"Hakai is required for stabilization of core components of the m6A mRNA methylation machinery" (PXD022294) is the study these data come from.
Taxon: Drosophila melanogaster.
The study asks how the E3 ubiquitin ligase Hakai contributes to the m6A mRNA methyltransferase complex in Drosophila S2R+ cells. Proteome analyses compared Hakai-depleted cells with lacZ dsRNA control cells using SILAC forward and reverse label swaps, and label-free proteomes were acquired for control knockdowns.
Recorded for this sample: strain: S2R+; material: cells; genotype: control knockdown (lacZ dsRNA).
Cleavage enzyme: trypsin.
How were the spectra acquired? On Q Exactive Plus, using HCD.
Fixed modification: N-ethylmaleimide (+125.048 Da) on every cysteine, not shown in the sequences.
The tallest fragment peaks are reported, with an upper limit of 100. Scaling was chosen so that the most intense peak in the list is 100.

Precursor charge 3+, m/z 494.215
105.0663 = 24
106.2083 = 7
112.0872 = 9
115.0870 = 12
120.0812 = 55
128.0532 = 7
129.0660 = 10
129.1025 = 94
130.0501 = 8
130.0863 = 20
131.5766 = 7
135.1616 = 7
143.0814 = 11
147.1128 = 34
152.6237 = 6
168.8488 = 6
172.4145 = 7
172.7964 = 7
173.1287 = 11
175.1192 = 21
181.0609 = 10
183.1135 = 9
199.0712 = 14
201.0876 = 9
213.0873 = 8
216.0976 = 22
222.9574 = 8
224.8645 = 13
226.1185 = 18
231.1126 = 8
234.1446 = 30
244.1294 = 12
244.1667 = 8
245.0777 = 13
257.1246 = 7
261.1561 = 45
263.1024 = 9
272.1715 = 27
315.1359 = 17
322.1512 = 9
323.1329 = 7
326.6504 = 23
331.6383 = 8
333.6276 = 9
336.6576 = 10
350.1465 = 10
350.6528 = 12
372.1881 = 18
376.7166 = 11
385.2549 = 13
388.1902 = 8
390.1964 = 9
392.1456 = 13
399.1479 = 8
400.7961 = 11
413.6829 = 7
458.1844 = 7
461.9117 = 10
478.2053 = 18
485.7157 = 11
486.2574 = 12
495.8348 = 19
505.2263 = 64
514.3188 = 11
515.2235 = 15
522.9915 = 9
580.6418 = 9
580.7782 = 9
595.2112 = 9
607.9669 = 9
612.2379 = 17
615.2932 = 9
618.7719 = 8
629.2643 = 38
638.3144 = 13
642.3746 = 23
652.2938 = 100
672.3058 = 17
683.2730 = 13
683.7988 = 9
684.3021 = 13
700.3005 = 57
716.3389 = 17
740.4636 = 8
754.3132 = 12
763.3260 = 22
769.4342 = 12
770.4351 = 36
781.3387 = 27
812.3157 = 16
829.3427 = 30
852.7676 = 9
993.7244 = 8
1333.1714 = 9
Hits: {"NDRENAEFDENK": "very high, 99%"}
Formula: C59H89N19O26; Calculated monoisotopic mass: 1479.6226 Da; Bonds covered: 9 of 11; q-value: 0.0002; Source protein: E3 SUMO-protein ligase RanBP2 (Nup358, A0A0B4K7J2); Organism: Drosophila melanogaster; Measured neutral mass: 1479.623 Da; Order not fixed by the main ion series: D2-E4
Fragment ions:
| m/z | ion |
|---|---|
| 112.0872 | imm R-NH3 |
| 120.0812 | imm F |
| 129.1025 | y1-H2O |
| 130.0863 | y1-NH3 |
| 147.1128 | y1 |
| 201.0876 | internal AE |
| 244.1294 | y2-NH3 |
| 245.0777 | internal DE |
| 261.1561 | y2 |
| 263.1024 | internal FD |
| 315.1359 | b5 2+ |
| 326.6504 | y5 2+ |
| 350.6528 | b6 2+ |
| 372.1881 | y3-H2O |
| 390.1964 | y3 |
| 392.1456 | internal EFD |
| 505.2263 | y4 |
| 515.2235 | b4 |
| 612.2379 | b5-NH3 |
| 629.2643 | b5 |
| 652.2938 | y5 |
| 672.3058 | a6 |
| 683.2730 | b6-NH3 |
| 683.7988 | y11 2+ |
| 684.3021 | y11 2+ isotope |
| 700.3005 | b6 |
| 763.3260 | y6-H2O |
| 781.3387 | y6 |
| 812.3157 | b7-NH3 |
| 829.3427 | b7 |